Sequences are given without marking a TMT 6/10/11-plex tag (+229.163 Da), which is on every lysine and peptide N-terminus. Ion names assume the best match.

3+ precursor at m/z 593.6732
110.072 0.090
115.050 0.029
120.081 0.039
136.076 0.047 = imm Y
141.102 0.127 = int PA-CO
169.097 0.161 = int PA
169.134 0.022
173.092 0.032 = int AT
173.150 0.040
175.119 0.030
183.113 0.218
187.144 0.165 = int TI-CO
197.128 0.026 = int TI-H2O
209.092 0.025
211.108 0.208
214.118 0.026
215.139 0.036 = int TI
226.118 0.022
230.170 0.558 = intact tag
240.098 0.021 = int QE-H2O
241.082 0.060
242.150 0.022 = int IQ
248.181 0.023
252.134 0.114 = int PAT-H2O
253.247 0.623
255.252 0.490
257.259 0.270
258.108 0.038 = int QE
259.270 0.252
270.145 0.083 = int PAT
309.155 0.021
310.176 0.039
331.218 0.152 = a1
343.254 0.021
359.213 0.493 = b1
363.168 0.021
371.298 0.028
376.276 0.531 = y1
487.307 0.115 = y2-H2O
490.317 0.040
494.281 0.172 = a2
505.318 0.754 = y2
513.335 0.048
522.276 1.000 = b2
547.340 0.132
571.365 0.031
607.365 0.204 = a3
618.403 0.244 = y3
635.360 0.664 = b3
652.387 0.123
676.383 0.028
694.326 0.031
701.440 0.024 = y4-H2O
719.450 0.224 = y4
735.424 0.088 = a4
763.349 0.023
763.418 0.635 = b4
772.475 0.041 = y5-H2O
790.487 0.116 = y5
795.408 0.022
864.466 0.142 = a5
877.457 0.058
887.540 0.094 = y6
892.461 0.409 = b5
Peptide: EYIQEPATIEK [99%]
Precursor mass error: +6.2 ppm
Share of listed intensity explained: 71%
Cleavages seen: 10 of 10
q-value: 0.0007
Species: Pisum sativum

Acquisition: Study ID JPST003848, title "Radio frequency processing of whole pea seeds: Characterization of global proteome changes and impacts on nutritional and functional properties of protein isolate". Taxon: Lathyrus oleraceus subsp. oleraceus. The sample: material: seed protein isolate. Enzyme used for proteolysis: trypsin. Instrument: Q Exactive.